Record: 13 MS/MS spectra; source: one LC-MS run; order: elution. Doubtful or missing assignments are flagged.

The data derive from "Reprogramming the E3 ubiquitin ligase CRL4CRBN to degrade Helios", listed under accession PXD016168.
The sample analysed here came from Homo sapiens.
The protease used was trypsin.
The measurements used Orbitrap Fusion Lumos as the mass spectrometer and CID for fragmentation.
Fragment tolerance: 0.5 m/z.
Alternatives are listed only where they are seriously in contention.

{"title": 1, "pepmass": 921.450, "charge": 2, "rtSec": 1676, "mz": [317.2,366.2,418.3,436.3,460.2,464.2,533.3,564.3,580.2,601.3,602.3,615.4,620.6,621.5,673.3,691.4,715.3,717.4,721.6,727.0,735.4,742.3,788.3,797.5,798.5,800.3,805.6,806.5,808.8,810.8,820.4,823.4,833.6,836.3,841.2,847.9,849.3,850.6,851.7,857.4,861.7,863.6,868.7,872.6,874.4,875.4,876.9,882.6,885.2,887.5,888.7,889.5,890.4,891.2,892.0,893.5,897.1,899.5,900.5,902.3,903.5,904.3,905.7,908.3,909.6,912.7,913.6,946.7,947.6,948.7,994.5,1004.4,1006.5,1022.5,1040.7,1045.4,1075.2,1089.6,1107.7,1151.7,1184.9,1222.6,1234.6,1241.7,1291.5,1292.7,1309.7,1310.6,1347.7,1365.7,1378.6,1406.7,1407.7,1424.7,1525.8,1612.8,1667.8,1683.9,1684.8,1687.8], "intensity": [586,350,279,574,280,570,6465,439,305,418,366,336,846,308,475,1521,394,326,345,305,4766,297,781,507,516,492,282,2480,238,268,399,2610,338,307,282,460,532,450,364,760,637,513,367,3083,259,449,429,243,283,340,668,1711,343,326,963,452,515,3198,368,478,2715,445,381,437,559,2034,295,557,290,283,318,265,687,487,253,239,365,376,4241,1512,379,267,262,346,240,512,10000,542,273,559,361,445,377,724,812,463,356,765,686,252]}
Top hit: [+229.1629]-STN[+0.9840]SDTSVETLNSTR
Assignment confidence: almost certain
Alternatives: none
Measured neutral mass: 1840.885 Da
What each peak is:
m/z 317.2: b1
m/z 418.3: b2
m/z 533.3: b3
m/z 691.4: y6
m/z 717.4: b5-H2O
m/z 735.4: b5
m/z 820.4: y7
m/z 912.7: precursor-H2O++
m/z 994.5: a8
m/z 1006.5: y9
m/z 1022.5: b8
m/z 1089.6: y10-H2O
m/z 1107.7: y10
m/z 1151.7: b9
m/z 1222.6: y11
m/z 1234.6: b10-H2O
m/z 1292.7: y12-NH3
m/z 1309.7: y12
m/z 1310.6: y12 isotope
m/z 1347.7: b11-H2O
m/z 1365.7: b11
m/z 1406.7: y13-H2O
m/z 1424.7: y13
m/z 1525.8: y14
m/z 1667.8: b14

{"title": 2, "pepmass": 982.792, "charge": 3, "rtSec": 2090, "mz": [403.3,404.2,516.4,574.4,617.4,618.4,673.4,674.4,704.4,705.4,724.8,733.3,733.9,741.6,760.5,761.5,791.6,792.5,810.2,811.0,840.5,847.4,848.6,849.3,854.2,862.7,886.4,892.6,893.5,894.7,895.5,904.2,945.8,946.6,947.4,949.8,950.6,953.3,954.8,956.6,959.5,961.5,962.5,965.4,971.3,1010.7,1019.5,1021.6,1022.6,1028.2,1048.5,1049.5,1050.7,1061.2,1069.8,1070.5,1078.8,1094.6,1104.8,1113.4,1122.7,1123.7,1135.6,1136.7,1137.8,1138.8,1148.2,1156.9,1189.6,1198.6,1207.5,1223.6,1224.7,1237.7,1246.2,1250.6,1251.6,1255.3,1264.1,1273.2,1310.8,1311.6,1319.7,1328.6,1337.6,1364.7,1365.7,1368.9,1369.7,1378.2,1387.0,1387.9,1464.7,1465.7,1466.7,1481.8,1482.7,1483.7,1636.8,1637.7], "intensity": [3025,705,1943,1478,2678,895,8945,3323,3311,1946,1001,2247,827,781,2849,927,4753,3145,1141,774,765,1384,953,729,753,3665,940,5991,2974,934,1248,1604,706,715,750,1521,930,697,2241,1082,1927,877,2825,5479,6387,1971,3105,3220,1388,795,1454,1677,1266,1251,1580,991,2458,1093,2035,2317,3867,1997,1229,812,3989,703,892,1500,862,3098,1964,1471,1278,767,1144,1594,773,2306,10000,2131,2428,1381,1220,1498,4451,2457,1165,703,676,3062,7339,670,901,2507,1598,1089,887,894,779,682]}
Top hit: [+229.1629]-NETVSSNSSN[+0.9840]NTGNSTTETSSTLEVR
Assignment confidence: about even
Alternatives: [+229.1629]-NETVSSN[+0.9840]SSNNTGNSTTETSSTLEVR, less likely; [+229.1629]-NETVSSNSSNN[+0.9840]TGNSTTETSSTLEVR, less likely; [+229.1629]-NETVSSNSSNNTGN[+0.9840]STTETSSTLEVR, less likely
The site of the modification is ambiguous.
Measured neutral mass: 2945.354 Da
What each peak is, taking the likeliest candidate:
m/z 403.3: y3
m/z 404.2: y3 isotope
m/z 516.4: y4
m/z 574.4: b3
m/z 617.4: y5
m/z 618.4: y5 isotope
m/z 673.4: b4
m/z 674.4: b4 isotope
m/z 704.4: y6
m/z 705.4: y6 isotope
m/z 741.6: y14++
m/z 760.5: b5
m/z 761.5: b5 isotope
m/z 791.6: y7
m/z 792.5: y7 isotope
m/z 810.2: b14-H2O++
m/z 847.4: b6
m/z 848.6: b6 isotope
m/z 862.7: b15++
m/z 892.6: y8
m/z 893.5: y8 isotope
m/z 961.5: b7
m/z 1021.6: y9
m/z 1022.6: y9 isotope
m/z 1028.2: b18++
m/z 1048.5: b8
m/z 1078.8: b19++
m/z 1122.7: y10
m/z 1123.7: y10 isotope
m/z 1135.6: b9
m/z 1136.7: b9 isotope
m/z 1137.8: y22++
m/z 1223.6: y11
m/z 1224.7: y11 isotope
m/z 1237.7: y24++
m/z 1250.6: b10
m/z 1251.6: b10 isotope
m/z 1310.8: y12
m/z 1311.6: y12 isotope
m/z 1364.7: b11
m/z 1365.7: b11 isotope
m/z 1387.0: b25++
m/z 1464.7: y14-NH3
m/z 1465.7: b12
m/z 1466.7: b12 isotope
m/z 1481.8: y14
m/z 1482.7: y14 isotope
m/z 1636.8: b14
m/z 1637.7: b14 isotope

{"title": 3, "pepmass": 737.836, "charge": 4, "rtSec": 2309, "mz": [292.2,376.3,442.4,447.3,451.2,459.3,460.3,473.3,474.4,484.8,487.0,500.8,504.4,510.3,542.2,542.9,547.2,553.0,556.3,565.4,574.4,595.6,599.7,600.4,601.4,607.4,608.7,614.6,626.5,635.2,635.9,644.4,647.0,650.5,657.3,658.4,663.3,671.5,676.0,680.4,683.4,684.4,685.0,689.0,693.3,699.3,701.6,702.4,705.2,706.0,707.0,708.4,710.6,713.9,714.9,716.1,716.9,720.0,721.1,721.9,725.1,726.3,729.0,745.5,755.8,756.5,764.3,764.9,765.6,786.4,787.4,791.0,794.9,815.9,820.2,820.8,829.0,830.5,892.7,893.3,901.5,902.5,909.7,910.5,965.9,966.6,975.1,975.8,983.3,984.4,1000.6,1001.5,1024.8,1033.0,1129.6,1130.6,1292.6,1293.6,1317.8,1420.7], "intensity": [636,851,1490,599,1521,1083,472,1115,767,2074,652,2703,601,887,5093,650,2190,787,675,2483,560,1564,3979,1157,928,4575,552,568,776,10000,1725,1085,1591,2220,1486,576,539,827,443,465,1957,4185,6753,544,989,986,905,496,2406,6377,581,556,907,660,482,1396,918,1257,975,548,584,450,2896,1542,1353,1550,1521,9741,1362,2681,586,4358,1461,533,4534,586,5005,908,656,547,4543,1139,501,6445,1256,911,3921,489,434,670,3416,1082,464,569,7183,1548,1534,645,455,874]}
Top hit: [+229.1629]-DNPTEDVEYQC[+57.0215]VADN[+0.9840]C[+57.0215]HSHAK[+229.1629]
Assignment confidence: almost certain
Alternatives: none
Measured neutral mass: 2947.315 Da
What each peak is:
m/z 376.3: y1
m/z 447.3: y2
m/z 459.3: b2
m/z 484.8: y6++
m/z 556.3: b3
m/z 607.4: y13+++
m/z 650.5: y14+++
m/z 657.3: b4
m/z 658.4: b4 isotope
m/z 671.5: y4
m/z 683.4: y15+++
m/z 685.0: y10++
m/z 764.9: y11++ or y17+++
m/z 786.4: b5
m/z 787.4: b5 isotope
m/z 791.0: b11++
m/z 829.0: y12++
m/z 901.5: b6
m/z 902.5: b6 isotope
m/z 910.5: y13++
m/z 975.1: y14++
m/z 1000.6: b7
m/z 1001.5: b7 isotope
m/z 1024.8: y15++
m/z 1129.6: b8
m/z 1130.6: b8 isotope
m/z 1292.6: b9
m/z 1293.6: b9 isotope
m/z 1420.7: b10

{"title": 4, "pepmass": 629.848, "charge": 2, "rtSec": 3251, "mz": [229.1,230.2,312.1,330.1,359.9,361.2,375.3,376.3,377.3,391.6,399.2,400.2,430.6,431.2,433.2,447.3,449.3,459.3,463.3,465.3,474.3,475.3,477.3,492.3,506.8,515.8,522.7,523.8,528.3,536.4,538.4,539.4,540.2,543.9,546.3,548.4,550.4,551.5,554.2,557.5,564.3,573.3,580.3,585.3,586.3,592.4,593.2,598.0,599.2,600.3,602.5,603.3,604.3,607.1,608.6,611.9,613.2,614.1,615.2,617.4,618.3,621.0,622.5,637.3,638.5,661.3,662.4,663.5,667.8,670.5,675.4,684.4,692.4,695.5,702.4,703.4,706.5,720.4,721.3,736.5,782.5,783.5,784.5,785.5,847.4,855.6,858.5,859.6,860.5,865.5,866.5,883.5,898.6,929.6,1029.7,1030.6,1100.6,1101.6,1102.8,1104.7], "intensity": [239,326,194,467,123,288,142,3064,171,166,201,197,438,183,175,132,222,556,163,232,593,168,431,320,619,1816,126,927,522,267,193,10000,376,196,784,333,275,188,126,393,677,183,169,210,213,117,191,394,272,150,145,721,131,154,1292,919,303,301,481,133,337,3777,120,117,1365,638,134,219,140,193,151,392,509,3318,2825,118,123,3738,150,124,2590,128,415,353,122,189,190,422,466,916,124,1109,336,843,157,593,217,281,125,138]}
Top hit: VETFSGVYK[+229.1629]
Assignment confidence: almost certain
Alternatives: none
Measured neutral mass: 1257.681 Da
What each peak is:
m/z 229.1: b2
m/z 330.1: b3
m/z 376.3: y1
m/z 377.3: y1 isotope
m/z 449.3: a4
m/z 459.3: b4-H2O
m/z 465.3: y6++
m/z 477.3: b4
m/z 515.8: y7++
m/z 539.4: y2
m/z 540.2: y2 isotope
m/z 546.3: b5-H2O
m/z 564.3: b5
m/z 603.3: b6-H2O
m/z 604.3: b6-H2O isotope
m/z 621.0: precursor-H2O++
m/z 638.5: y3
m/z 692.4: a7
m/z 695.5: y4
m/z 702.4: b7-H2O
m/z 703.4: b7-H2O isotope
m/z 720.4: b7
m/z 721.3: b7 isotope
m/z 782.5: y5
m/z 783.5: y5 isotope
m/z 865.5: b8-H2O
m/z 866.5: b8-H2O isotope
m/z 883.5: b8
m/z 929.6: y6
m/z 1030.6: y7

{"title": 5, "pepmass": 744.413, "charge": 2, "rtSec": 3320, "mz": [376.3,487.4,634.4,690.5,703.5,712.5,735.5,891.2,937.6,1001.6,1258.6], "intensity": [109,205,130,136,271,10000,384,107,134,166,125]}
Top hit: [+229.1629]-TGVFTTM[+15.9949]EK[+229.1629]
Assignment confidence: highly likely
Alternatives: none
Measured neutral mass: 1486.811 Da; Specificity: one end was not made by the enzyme
What each peak is:
m/z 376.3: y1
m/z 1001.6: y6

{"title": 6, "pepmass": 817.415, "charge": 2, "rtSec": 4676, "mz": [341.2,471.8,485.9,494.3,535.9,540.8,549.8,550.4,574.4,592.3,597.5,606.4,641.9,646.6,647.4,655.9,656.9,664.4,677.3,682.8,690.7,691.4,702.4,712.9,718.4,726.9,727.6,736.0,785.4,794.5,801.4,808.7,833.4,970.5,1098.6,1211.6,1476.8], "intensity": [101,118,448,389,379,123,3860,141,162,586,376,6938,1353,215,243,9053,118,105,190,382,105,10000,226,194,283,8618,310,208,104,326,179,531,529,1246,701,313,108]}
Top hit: [+229.1629]-TNEQMHQLVAAY
Assignment confidence: almost certain
Alternatives: none
Measured neutral mass: 1632.815 Da; Specificity: one end was not made by the enzyme
What each peak is:
m/z 485.9: b6++
m/z 549.8: b7++
m/z 606.4: b8++
m/z 647.4: y6-NH3
m/z 655.9: b9++
m/z 691.4: b10++
m/z 702.4: b4
m/z 726.9: b11++
m/z 833.4: b5
m/z 970.5: b6
m/z 1098.6: b7
m/z 1211.6: b8

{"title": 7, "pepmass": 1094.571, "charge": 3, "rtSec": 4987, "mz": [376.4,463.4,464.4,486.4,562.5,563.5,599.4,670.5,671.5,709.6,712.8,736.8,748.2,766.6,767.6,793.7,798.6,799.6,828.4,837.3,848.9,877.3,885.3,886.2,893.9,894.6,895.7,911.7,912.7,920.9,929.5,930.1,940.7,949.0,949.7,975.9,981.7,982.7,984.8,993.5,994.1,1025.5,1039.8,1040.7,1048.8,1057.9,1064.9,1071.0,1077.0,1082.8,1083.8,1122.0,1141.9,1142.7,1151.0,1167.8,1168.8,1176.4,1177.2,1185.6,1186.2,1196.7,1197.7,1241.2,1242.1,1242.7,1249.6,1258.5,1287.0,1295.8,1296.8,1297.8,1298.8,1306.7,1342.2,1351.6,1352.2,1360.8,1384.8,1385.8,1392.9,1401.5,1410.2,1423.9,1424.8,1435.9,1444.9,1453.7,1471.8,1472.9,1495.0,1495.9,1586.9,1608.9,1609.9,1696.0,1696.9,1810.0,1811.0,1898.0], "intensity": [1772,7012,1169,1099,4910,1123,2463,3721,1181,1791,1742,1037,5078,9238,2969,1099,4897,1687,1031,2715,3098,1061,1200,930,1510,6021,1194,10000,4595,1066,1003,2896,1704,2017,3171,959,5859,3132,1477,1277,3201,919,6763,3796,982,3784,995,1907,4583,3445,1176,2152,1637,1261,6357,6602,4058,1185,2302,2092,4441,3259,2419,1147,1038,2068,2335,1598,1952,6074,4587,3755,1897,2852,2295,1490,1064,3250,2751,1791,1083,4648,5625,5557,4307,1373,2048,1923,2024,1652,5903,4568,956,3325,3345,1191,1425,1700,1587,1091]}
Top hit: [+229.1629]-QQLAQIQQQ[+0.9840]QANSNSSTNTSQGFVSK[+229.1629]
Assignment confidence: less likely
Alternatives: [+229.1629]-QQLAQ[+0.9840]IQQQQANSNSSTNTSQGFVSK[+229.1629], less likely; [+229.1629]-QQLAQIQQ[+0.9840]QQANSNSSTNTSQGFVSK[+229.1629], less likely; [+229.1629]-QQLAQIQQQQ[+0.9840]ANSNSSTNTSQGFVSK[+229.1629], less likely
Measured neutral mass: 3280.691 Da
What each peak is, taking the likeliest candidate:
m/z 376.4: y1
m/z 463.4: y2
m/z 464.4: y2 isotope
m/z 486.4: b2
m/z 562.5: y3
m/z 563.5: y3 isotope
m/z 599.4: b3
m/z 670.5: b4
m/z 671.5: b4 isotope
m/z 709.6: y4
m/z 736.8: y12++
m/z 766.6: y5
m/z 767.6: y5 isotope
m/z 793.7: y13++
m/z 798.6: b5
m/z 799.6: b5 isotope
m/z 837.3: y14++
m/z 848.9: b13++
m/z 893.9: y15++
m/z 894.6: y6
m/z 895.7: y6 isotope
m/z 911.7: b6
m/z 912.7: b6 isotope
m/z 929.5: y16++
m/z 940.7: b15-H2O++
m/z 949.7: b15++
m/z 981.7: y7
m/z 982.7: y7 isotope
m/z 1039.8: b7
m/z 1040.7: b7 isotope
m/z 1082.8: y8
m/z 1083.8: y8 isotope
m/z 1151.0: b19++
m/z 1167.8: b8
m/z 1168.8: b8 isotope
m/z 1177.2: y20-H2O++
m/z 1186.2: y20++
m/z 1196.7: y9
m/z 1197.7: y9 isotope
m/z 1242.7: y21++
m/z 1297.8: y10
m/z 1298.8: y10 isotope
m/z 1306.7: y22++
m/z 1342.2: y23++
m/z 1360.8: b23++
m/z 1384.8: y11
m/z 1385.8: y11 isotope
m/z 1401.5: b24-H2O++
m/z 1410.2: b24++
m/z 1444.9: b25-H2O++
m/z 1471.8: y12
m/z 1472.9: y12 isotope
m/z 1696.9: b13
m/z 1898.0: b15

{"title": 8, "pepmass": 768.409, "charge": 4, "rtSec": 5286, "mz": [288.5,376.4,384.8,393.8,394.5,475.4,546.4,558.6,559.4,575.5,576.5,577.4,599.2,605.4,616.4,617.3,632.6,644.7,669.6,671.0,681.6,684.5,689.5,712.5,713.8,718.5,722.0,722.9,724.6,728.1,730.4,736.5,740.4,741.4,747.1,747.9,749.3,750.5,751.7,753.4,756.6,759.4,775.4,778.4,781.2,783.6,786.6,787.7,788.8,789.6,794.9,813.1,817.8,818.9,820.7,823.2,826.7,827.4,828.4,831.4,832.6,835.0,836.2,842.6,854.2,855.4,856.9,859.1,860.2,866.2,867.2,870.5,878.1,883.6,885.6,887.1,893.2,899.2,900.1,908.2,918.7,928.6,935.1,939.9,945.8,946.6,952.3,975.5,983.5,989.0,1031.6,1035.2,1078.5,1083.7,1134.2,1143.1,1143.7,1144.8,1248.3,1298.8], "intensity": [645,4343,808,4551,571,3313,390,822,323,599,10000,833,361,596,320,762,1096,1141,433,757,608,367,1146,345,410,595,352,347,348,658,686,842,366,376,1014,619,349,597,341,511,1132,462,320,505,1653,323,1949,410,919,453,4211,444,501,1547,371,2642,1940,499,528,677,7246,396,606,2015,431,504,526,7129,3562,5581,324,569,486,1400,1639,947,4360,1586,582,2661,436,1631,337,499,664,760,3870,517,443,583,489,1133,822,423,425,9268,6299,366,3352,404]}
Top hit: SEAEEAITSFNGHK[+229.1629]PPGSSEPITVK[+229.1629]
Assignment confidence: almost certain
Alternatives: none
Measured neutral mass: 3069.607 Da
What each peak is:
m/z 376.4: y1
m/z 393.8: y5++
m/z 475.4: y2
m/z 546.4: b5
m/z 576.5: y3
m/z 577.4: y3 isotope
m/z 617.3: b6
m/z 689.5: y4
m/z 730.4: b7
m/z 781.2: y18+++
m/z 786.6: y5
m/z 787.7: y5 isotope
m/z 794.9: b21+++
m/z 818.9: y19+++
m/z 831.4: b8
m/z 832.6: b22+++
m/z 842.6: y20+++
m/z 866.2: b14++
m/z 885.6: y21+++
m/z 899.2: b24+++
m/z 928.6: y22+++
m/z 952.3: y23+++
m/z 1035.2: b18++
m/z 1078.5: b19++
m/z 1143.1: b20++
m/z 1248.3: b22++
m/z 1298.8: b23++

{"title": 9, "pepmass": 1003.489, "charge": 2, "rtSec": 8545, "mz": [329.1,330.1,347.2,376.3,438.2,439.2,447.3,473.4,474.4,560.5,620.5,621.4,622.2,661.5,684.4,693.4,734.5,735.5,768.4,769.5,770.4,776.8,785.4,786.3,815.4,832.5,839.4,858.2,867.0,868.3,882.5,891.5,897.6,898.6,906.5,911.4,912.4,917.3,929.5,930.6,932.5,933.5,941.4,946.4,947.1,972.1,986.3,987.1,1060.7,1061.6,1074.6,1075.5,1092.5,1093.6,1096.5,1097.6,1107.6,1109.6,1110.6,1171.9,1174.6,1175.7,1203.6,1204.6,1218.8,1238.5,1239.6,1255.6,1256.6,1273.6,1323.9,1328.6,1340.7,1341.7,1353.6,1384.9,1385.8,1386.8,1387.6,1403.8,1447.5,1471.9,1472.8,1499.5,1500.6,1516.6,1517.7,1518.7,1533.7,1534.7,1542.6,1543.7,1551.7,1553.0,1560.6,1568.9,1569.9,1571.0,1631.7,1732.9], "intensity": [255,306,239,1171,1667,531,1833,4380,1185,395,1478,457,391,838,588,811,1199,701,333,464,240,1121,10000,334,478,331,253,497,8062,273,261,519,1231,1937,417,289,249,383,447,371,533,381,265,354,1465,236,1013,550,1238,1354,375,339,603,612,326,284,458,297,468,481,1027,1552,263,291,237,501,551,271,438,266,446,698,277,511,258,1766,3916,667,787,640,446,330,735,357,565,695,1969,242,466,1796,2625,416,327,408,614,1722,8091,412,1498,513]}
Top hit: NC[+57.0215]YPSPLNYYNFPK[+229.1629]
Assignment confidence: almost certain
Alternatives: none
Measured neutral mass: 2004.963 Da
What each peak is:
m/z 376.3: y1
m/z 438.2: b3
m/z 439.2: b3 isotope
m/z 473.4: y2
m/z 474.4: y2 isotope
m/z 620.5: y3
m/z 621.4: y3 isotope
m/z 734.5: y4
m/z 735.5: y4 isotope
m/z 785.4: y11++
m/z 815.4: b7-NH3
m/z 832.5: b7
m/z 897.6: y5
m/z 929.5: b8-NH3
m/z 946.4: b8
m/z 1060.7: y6
m/z 1092.5: b9-NH3
m/z 1109.6: b9
m/z 1174.6: y7
m/z 1255.6: b10-NH3
m/z 1384.9: y9
m/z 1471.9: y10
m/z 1516.6: b12-NH3
m/z 1533.7: b12
m/z 1568.9: y11

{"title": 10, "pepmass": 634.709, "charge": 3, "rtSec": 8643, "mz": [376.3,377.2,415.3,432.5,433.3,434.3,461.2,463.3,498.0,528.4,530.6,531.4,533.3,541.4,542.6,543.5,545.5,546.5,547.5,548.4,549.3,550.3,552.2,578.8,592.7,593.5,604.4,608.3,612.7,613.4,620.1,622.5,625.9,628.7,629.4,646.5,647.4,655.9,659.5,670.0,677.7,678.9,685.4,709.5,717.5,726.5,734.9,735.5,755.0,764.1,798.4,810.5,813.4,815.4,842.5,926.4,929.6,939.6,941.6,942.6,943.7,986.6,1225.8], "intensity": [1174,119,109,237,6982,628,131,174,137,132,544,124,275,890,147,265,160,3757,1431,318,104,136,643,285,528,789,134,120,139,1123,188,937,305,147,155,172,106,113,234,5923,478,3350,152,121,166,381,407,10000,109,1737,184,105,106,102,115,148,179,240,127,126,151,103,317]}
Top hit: [+229.1629]-LVVPATQ[+0.9840]C[+57.0215]GSLIGK[+229.1629]
Assignment confidence: almost certain
Alternatives: none
Measured neutral mass: 1901.105 Da
What each peak is:
m/z 376.3: y1
m/z 377.2: y1 isotope
m/z 433.3: y2
m/z 434.3: y2 isotope
m/z 541.4: b3
m/z 542.6: b3 isotope
m/z 546.5: y3
m/z 547.5: y3 isotope
m/z 578.8: b9++
m/z 613.4: b10-H2O++
m/z 622.5: b10++
m/z 659.5: y4
m/z 670.0: b11-H2O++
m/z 678.9: b11++
m/z 726.5: b12-H2O++
m/z 735.5: b12++
m/z 764.1: b13++
m/z 939.6: b7
m/z 1225.8: b10-H2O

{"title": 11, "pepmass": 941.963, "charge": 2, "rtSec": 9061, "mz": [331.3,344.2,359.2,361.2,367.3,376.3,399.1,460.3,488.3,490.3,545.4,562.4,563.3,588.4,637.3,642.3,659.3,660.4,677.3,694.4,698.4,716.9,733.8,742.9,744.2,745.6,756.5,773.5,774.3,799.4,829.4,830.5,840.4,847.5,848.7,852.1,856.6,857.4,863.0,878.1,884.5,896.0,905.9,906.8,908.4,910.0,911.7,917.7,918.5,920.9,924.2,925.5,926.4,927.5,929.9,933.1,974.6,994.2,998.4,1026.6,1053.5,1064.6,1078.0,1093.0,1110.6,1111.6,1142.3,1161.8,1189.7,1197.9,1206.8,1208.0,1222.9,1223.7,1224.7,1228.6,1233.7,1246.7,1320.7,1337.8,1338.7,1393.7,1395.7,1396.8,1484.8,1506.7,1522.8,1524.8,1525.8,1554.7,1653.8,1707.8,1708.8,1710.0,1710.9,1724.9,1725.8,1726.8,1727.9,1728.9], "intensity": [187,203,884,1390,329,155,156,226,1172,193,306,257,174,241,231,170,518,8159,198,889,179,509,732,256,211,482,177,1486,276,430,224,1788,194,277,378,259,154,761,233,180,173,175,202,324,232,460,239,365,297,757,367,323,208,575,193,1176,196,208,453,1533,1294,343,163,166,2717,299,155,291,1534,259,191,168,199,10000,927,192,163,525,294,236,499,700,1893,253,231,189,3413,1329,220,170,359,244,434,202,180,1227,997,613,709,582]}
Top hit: [+229.1629]-EEGDLGPVYGFQ[+0.9840]WR
Assignment confidence: almost certain
Alternatives: none
Measured neutral mass: 1881.911 Da
What each peak is:
m/z 331.3: a1
m/z 344.2: y2-NH3
m/z 359.2: b1
m/z 361.2: y2
m/z 460.3: a2
m/z 488.3: b2
m/z 490.3: y3
m/z 545.4: b3
m/z 637.3: y4
m/z 642.3: b4-H2O
m/z 660.4: b4
m/z 694.4: y5
m/z 745.6: a5
m/z 773.5: b5
m/z 830.5: b6
m/z 857.4: y6
m/z 927.5: b7
m/z 933.1: precursor-H2O++
m/z 1026.6: b8
m/z 1053.5: y8
m/z 1110.6: y9
m/z 1111.6: y9 isotope
m/z 1189.7: b9
m/z 1223.7: y10
m/z 1224.7: y10 isotope
m/z 1228.6: b10-H2O
m/z 1246.7: b10
m/z 1320.7: y11-H2O
m/z 1338.7: y11
m/z 1393.7: b11
m/z 1395.7: y12
m/z 1396.8: y12 isotope
m/z 1522.8: b12
m/z 1524.8: y13
m/z 1525.8: y13 isotope
m/z 1708.8: b13

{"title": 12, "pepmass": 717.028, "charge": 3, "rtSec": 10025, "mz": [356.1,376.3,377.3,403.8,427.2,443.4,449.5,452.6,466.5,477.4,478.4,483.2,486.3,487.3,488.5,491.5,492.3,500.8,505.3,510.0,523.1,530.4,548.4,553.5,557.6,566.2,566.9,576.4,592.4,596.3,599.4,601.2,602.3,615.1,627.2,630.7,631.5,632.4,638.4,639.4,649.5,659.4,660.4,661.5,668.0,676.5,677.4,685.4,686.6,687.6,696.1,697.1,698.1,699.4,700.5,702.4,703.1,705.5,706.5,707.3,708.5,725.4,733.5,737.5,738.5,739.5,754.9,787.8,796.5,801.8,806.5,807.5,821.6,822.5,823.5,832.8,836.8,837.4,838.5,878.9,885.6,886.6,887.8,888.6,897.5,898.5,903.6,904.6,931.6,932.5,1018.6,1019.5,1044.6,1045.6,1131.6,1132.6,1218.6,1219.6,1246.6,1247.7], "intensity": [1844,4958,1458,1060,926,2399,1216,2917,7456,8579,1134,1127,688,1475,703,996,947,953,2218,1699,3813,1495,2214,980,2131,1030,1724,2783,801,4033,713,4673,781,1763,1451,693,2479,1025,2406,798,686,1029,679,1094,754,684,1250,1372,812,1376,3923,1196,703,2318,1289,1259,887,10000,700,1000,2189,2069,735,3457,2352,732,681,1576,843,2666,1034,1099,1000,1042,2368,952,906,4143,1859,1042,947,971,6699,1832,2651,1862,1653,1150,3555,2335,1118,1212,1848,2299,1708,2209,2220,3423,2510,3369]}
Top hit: not identified
Measured neutral mass: 2148.062 Da

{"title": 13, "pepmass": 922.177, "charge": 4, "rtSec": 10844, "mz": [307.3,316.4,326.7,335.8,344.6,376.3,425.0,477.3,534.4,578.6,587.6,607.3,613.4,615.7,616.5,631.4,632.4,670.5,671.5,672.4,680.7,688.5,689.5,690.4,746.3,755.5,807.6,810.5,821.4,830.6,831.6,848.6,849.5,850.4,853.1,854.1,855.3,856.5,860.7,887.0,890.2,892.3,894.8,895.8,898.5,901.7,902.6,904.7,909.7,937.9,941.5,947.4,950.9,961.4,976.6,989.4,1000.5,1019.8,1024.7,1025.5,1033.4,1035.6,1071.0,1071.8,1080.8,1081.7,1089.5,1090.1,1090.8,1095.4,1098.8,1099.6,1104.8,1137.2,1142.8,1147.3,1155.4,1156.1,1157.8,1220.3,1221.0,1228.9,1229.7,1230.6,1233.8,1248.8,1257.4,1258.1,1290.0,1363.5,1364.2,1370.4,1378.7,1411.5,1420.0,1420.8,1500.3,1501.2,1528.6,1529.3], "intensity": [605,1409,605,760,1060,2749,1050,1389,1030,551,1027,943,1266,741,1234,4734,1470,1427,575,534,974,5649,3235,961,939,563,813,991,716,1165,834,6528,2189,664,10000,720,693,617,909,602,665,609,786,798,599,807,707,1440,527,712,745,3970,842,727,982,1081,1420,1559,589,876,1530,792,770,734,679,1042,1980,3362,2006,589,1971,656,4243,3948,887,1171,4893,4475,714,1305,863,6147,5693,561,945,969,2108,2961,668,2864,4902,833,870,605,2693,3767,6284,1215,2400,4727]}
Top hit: LFPNSLDQTDMHGDSEYNIMFGPDIC[+57.0215]GPGTK[+229.1629]
Assignment confidence: almost certain
Alternatives: none
Measured neutral mass: 3684.679 Da
What each peak is:
m/z 316.4: y4++
m/z 376.3: y1
m/z 425.0: y6++
m/z 477.3: y2
m/z 534.4: y3
m/z 587.6: y9++
m/z 613.4: y4-H2O
m/z 631.4: y4
m/z 632.4: y4 isotope
m/z 670.5: y5-H2O
m/z 688.5: y5
m/z 689.5: y5 isotope
m/z 848.6: y6
m/z 849.5: y6 isotope
m/z 898.5: b8-NH3
m/z 1033.4: b18++
m/z 1089.5: b19++
m/z 1142.8: y29+++
m/z 1155.4: b20++
m/z 1228.9: b21++
m/z 1257.4: b22++
m/z 1363.5: b24++
m/z 1420.0: b25++
m/z 1528.6: b27++